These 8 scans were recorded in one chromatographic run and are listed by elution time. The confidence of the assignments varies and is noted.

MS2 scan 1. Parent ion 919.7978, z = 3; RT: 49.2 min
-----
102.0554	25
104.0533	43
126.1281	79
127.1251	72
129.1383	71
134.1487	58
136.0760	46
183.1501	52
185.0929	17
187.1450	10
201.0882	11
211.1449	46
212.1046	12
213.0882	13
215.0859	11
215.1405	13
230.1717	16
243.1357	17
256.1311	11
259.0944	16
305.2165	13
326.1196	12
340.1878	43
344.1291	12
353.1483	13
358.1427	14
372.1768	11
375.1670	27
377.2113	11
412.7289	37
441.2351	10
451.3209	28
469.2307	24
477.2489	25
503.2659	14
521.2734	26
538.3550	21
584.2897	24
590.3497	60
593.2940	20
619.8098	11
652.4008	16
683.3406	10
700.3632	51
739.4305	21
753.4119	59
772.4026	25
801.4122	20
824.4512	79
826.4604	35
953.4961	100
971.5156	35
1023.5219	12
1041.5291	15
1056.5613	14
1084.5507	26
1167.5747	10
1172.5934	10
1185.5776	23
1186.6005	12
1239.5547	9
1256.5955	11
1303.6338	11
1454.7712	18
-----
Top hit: PPGTPAPPGPATMMPDGTLGLTPPTTER (prob. 90%)
Mods: none | Calculated mass: 2756.3513 Da | Error: +7.3 ppm | Cleavages seen: 8 of 27 | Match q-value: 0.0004 | Peptide ends: one end was not made by the enzyme
Assigned peaks:
-----
102.0554	25 (immonium E)
104.0533	43 (immonium M)
126.1281	79 (none)
127.1251	72 (none)
129.1383	71 (none)
134.1487	58 (none)
136.0760	46 (none)
183.1501	52 (none)
185.0929	17 (none)
187.1450	10 (none)
201.0882	11 (none)
211.1449	46 (none)
212.1046	12 (none)
213.0882	13 (none)
215.0859	11 (none)
215.1405	13 (none)
230.1717	16 (none)
243.1357	17 (none)
256.1311	11 (int PGT)
259.0944	16 (none)
305.2165	13 (none)
326.1196	12 (none)
340.1878	43 (none)
344.1291	12 (int MPD)
353.1483	13 (none)
358.1427	14 (none)
372.1768	11 (none)
375.1670	27 (none)
377.2113	11 (none)
412.7289	37 (none)
441.2351	10 (none)
451.3209	28 (none)
469.2307	24 (none)
477.2489	25 (y9-H2O++)
503.2659	14 (b6-H2O)
521.2734	26 (b6)
538.3550	21 (none)
584.2897	24 (none)
590.3497	60 (none)
593.2940	20 (none)
619.8098	11 (none)
652.4008	16 (none)
683.3406	10 (y6-NH3)
700.3632	51 (y6)
739.4305	21 (none)
753.4119	59 (none)
772.4026	25 (b9)
801.4122	20 (y7)
824.4512	79 (none)
826.4604	35 (none)
953.4961	100 (y9-H2O)
971.5156	35 (y9)
1023.5219	12 (b12-H2O)
1041.5291	15 (b12)
1056.5613	14 (none)
1084.5507	26 (none)
1167.5747	10 (none)
1172.5934	10 (b13)
1185.5776	23 (none)
1186.6005	12 (none)
1239.5547	9 (none)
1256.5955	11 (none)
1303.6338	11 (b14)
1454.7712	18 (y14)
-----

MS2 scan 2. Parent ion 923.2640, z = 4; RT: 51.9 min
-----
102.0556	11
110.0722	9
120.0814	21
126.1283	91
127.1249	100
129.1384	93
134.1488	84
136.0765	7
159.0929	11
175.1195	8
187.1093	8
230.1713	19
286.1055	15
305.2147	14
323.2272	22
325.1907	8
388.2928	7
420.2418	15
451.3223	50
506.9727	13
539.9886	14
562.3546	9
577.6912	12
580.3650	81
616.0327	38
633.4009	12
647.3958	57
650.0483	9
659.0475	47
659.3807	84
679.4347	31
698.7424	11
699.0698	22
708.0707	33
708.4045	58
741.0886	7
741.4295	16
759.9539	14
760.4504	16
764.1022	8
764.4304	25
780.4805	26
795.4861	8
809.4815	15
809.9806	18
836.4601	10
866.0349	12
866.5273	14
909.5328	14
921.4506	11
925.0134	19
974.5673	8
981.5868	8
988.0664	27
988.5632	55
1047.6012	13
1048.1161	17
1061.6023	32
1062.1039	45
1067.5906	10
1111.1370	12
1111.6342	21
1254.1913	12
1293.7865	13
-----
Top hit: unassigned

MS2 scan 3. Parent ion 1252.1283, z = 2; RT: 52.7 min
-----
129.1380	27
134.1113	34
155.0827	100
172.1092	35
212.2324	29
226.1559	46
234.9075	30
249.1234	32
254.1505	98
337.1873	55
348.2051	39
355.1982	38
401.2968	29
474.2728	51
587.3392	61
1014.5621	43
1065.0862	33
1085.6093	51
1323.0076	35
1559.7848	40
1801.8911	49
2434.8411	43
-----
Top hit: PGVTFLSGGQSEEEASLNLNAINR (prob. 90%)
Mods: none | Calculated mass: 2502.2350 Da | Error: +2.8 ppm | Cleavages seen: 7 of 23 | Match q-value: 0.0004 | Peptide ends: one end was not made by the enzyme
Assigned peaks:
-----
129.1380	27 (none)
134.1113	34 (none)
155.0827	100 (b2)
172.1092	35 (none)
212.2324	29 (none)
226.1559	46 (a3)
234.9075	30 (none)
249.1234	32 (int TF)
254.1505	98 (b3)
337.1873	55 (b4-H2O)
348.2051	39 (none)
355.1982	38 (b4)
401.2968	29 (none)
474.2728	51 (none)
587.3392	61 (none)
1014.5621	43 (y9)
1065.0862	33 (none)
1085.6093	51 (y10)
1323.0076	35 (none)
1559.7848	40 (y14)
1801.8911	49 (y17)
2434.8411	43 (none)
-----

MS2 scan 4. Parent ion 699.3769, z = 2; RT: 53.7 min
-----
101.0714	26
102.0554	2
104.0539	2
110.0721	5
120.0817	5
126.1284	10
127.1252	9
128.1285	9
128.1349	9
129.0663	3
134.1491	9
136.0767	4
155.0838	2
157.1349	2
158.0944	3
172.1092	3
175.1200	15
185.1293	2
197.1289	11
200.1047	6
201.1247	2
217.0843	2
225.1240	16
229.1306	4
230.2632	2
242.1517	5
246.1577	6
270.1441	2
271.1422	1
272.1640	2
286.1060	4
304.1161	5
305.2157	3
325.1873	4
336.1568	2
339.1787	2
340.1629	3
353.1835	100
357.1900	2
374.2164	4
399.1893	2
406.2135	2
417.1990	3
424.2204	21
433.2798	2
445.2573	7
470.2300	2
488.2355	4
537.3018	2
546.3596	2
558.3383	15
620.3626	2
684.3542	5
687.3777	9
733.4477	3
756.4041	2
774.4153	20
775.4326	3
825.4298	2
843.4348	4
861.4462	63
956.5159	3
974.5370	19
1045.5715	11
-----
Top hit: QLQ[-17.0265]ALSSELAQAR (prob. 70%)
Assigned peaks:
-----
101.0714	26 (a1)
102.0554	2 (immonium E)
104.0539	2 (none)
110.0721	5 (none)
120.0817	5 (none)
126.1284	10 (none)
127.1252	9 (none)
128.1285	9 (none)
128.1349	9 (none)
129.0663	3 (none)
134.1491	9 (none)
136.0767	4 (none)
155.0838	2 (none)
157.1349	2 (int AL-CO)
158.0944	3 (y1-NH3)
172.1092	3 (int AQ-CO)
175.1200	15 (y1)
185.1293	2 (int AL)
197.1289	11 (none)
200.1047	6 (int AQ)
201.1247	2 (int LS)
217.0843	2 (int SE)
225.1240	16 (b2-NH3)
229.1306	4 (y2-NH3)
230.2632	2 (none)
242.1517	5 (b2)
246.1577	6 (y2)
270.1441	2 (none)
271.1422	1 (int AQA)
272.1640	2 (int ALS)
286.1060	4 (int SSE-H2O)
304.1161	5 (int SSE)
305.2157	3 (none)
325.1873	4 (a3)
336.1568	2 (b3-NH3)
339.1787	2 (none)
340.1629	3 (none)
353.1835	100 (b3)
357.1900	2 (y3-NH3)
374.2164	4 (y3)
399.1893	2 (none)
406.2135	2 (b4-H2O)
417.1990	3 (int LSSE)
424.2204	21 (b4)
433.2798	2 (none)
445.2573	7 (y4)
470.2300	2 (none)
488.2355	4 (none)
537.3018	2 (b5)
546.3596	2 (none)
558.3383	15 (y5)
620.3626	2 (none)
684.3542	5 (none)
687.3777	9 (y6)
733.4477	3 (none)
756.4041	2 (y7-H2O)
774.4153	20 (y7)
775.4326	3 (none)
825.4298	2 (none)
843.4348	4 (y8-H2O)
861.4462	63 (y8)
956.5159	3 (y9-H2O)
974.5370	19 (y9)
1045.5715	11 (y10)
-----

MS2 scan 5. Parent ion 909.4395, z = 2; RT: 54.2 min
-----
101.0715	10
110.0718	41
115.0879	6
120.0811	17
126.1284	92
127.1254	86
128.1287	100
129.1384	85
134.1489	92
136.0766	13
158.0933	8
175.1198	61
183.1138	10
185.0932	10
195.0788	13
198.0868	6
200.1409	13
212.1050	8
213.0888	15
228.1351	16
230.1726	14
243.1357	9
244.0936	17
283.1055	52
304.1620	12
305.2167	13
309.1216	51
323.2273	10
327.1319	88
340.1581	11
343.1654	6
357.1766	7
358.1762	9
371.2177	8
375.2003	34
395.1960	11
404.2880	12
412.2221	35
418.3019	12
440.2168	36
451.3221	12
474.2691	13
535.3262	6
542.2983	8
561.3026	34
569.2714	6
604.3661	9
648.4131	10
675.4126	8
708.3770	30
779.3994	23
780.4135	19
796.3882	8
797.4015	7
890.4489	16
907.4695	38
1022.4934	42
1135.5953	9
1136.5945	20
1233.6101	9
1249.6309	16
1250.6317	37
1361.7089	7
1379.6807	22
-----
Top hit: Q[-17.0265]TNLENLDQAFSVAER (prob. 65%) / QTN[-17.0265]LENLDQAFSVAER (prob. 5%)
Assigned peaks (top candidate):
-----
101.0715	10 (immonium Q)
110.0718	41 (none)
115.0879	6 (none)
120.0811	17 (immonium F)
126.1284	92 (none)
127.1254	86 (none)
128.1287	100 (none)
129.1384	85 (none)
134.1489	92 (none)
136.0766	13 (none)
158.0933	8 (y1-NH3)
175.1198	61 (y1)
183.1138	10 (none)
185.0932	10 (a2)
195.0788	13 (b2-H2O)
198.0868	6 (none)
200.1409	13 (none)
212.1050	8 (none)
213.0888	15 (b2)
228.1351	16 (none)
230.1726	14 (none)
243.1357	9 (none)
244.0936	17 (none)
283.1055	52 (none)
304.1620	12 (y2)
305.2167	13 (none)
309.1216	51 (b3-H2O)
323.2273	10 (none)
327.1319	88 (b3)
340.1581	11 (none)
343.1654	6 (int NLD)
357.1766	7 (int NLE)
358.1762	9 (y3-NH3)
371.2177	8 (none)
375.2003	34 (y3)
395.1960	11 (none)
404.2880	12 (none)
412.2221	35 (a4)
418.3019	12 (none)
440.2168	36 (b4)
451.3221	12 (none)
474.2691	13 (y4)
535.3262	6 (none)
542.2983	8 (none)
561.3026	34 (y5)
569.2714	6 (none)
604.3661	9 (none)
648.4131	10 (none)
675.4126	8 (none)
708.3770	30 (y6)
779.3994	23 (none)
780.4135	19 (none)
796.3882	8 (b7)
797.4015	7 (none)
890.4489	16 (y8-NH3)
907.4695	38 (y8)
1022.4934	42 (y9)
1135.5953	9 (none)
1136.5945	20 (none)
1233.6101	9 (none)
1249.6309	16 (y11)
1250.6317	37 (none)
1361.7089	7 (none)
1379.6807	22 (none)
-----

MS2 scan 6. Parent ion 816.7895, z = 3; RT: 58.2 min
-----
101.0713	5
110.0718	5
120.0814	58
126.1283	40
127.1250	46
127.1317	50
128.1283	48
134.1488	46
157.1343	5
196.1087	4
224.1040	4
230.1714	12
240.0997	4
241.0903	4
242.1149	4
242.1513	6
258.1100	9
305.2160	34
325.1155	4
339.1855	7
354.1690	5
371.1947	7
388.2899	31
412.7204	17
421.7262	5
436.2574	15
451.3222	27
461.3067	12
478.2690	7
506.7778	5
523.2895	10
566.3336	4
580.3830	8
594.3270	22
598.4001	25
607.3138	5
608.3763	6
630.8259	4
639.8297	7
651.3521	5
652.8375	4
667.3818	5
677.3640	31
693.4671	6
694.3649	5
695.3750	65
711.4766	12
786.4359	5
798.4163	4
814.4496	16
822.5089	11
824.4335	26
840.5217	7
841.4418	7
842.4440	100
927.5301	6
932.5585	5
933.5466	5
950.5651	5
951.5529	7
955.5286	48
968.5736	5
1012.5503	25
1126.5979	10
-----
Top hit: GPKVQANLDTPDINIEGPEAKIK selected as M+1 (prob. 30%) / ASAPLDLLWIEQVVPM[+15.9949]IGVQVGP (prob. 25%)
Assigned peaks (top candidate):
-----
101.0713	5 (immonium Q)
110.0718	5 (none)
120.0814	58 (none)
126.1283	40 (none)
127.1250	46 (none)
127.1317	50 (none)
128.1283	48 (none)
134.1488	46 (none)
157.1343	5 (none)
196.1087	4 (none)
224.1040	4 (none)
230.1714	12 (y4++)
240.0997	4 (none)
241.0903	4 (none)
242.1149	4 (none)
242.1513	6 (none)
258.1100	9 (none)
305.2160	34 (none)
325.1155	4 (none)
339.1855	7 (b7-H2O++)
354.1690	5 (none)
371.1947	7 (none)
388.2899	31 (y3)
412.7204	17 (none)
421.7262	5 (none)
436.2574	15 (none)
451.3222	27 (none)
461.3067	12 (none)
478.2690	7 (none)
506.7778	5 (none)
523.2895	10 (none)
566.3336	4 (none)
580.3830	8 (none)
594.3270	22 (none)
598.4001	25 (none)
607.3138	5 (none)
608.3763	6 (none)
630.8259	4 (none)
639.8297	7 (none)
651.3521	5 (none)
652.8375	4 (none)
667.3818	5 (none)
677.3640	31 (b7-H2O)
693.4671	6 (none)
694.3649	5 (none)
695.3750	65 (b7)
711.4766	12 (none)
786.4359	5 (none)
798.4163	4 (none)
814.4496	16 (none)
822.5089	11 (none)
824.4335	26 (none)
840.5217	7 (none)
841.4418	7 (none)
842.4440	100 (none)
927.5301	6 (none)
932.5585	5 (none)
933.5466	5 (none)
950.5651	5 (none)
951.5529	7 (none)
955.5286	48 (none)
968.5736	5 (none)
1012.5503	25 (none)
1126.5979	10 (none)
-----

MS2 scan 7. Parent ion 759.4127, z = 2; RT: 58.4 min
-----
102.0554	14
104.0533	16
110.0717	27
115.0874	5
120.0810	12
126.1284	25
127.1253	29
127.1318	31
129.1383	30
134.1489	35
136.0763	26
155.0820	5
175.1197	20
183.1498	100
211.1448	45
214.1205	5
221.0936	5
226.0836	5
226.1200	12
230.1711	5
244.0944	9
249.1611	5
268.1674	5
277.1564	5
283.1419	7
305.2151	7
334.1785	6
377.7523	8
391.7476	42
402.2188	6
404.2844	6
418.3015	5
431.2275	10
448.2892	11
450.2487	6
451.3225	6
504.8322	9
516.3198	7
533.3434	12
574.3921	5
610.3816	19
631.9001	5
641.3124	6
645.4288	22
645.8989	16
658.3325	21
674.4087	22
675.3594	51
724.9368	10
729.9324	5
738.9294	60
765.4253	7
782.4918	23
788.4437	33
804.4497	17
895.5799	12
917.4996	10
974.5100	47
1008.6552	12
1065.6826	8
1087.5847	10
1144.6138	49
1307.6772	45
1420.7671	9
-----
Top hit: PLYGLGELPQGFAR (prob. 99%)
Mods: none | Calculated mass: 1516.8038 Da | Error: +4.6 ppm | Cleavages seen: 9 of 13 | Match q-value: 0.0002 | Peptide ends: one end was not made by the enzyme
Assigned peaks:
-----
102.0554	14 (immonium E)
104.0533	16 (none)
110.0717	27 (none)
115.0874	5 (none)
120.0810	12 (immonium F)
126.1284	25 (none)
127.1253	29 (none)
127.1318	31 (none)
129.1383	30 (none)
134.1489	35 (none)
136.0763	26 (immonium Y)
155.0820	5 (none)
175.1197	20 (y1)
183.1498	100 (a2)
211.1448	45 (b2)
214.1205	5 (none)
221.0936	5 (int YG)
226.0836	5 (none)
226.1200	12 (int PQ)
230.1711	5 (none)
244.0944	9 (none)
249.1611	5 (int LY-CO)
268.1674	5 (none)
277.1564	5 (int LY)
283.1419	7 (int PQG)
305.2151	7 (none)
334.1785	6 (int LYG)
377.7523	8 (none)
391.7476	42 (none)
402.2188	6 (none)
404.2844	6 (none)
418.3015	5 (none)
431.2275	10 (b4)
448.2892	11 (none)
450.2487	6 (y4)
451.3225	6 (none)
504.8322	9 (none)
516.3198	7 (none)
533.3434	12 (none)
574.3921	5 (none)
610.3816	19 (none)
631.9001	5 (none)
641.3124	6 (none)
645.4288	22 (none)
645.8989	16 (none)
658.3325	21 (y6-NH3)
674.4087	22 (none)
675.3594	51 (y6)
724.9368	10 (none)
729.9324	5 (none)
738.9294	60 (none)
765.4253	7 (none)
782.4918	23 (none)
788.4437	33 (y7)
804.4497	17 (none)
895.5799	12 (none)
917.4996	10 (none)
974.5100	47 (y9)
1008.6552	12 (none)
1065.6826	8 (none)
1087.5847	10 (y10)
1144.6138	49 (y11)
1307.6772	45 (y12)
1420.7671	9 (y13)
-----

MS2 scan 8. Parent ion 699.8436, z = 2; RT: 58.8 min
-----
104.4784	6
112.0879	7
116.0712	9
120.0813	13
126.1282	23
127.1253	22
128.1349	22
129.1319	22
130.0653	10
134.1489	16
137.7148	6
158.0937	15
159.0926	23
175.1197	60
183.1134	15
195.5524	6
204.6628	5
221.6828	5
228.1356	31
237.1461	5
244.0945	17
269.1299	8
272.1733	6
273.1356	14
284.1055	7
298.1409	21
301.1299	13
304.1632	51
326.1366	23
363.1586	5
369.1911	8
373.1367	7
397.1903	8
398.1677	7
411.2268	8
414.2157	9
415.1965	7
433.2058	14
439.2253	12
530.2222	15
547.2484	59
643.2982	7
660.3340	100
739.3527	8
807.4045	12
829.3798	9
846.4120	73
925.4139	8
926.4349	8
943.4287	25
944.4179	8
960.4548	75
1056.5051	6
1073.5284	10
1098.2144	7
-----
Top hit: unidentified

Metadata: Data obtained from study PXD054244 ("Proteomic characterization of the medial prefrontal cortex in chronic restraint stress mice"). The sample is from Mus musculus. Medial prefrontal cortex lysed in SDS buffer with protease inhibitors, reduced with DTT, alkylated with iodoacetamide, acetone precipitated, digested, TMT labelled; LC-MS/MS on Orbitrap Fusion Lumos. Conditions of this sample: material: medial prefrontal cortex. Peptides were produced with trypsin as the protease. The spectra were recorded on Orbitrap Fusion Lumos.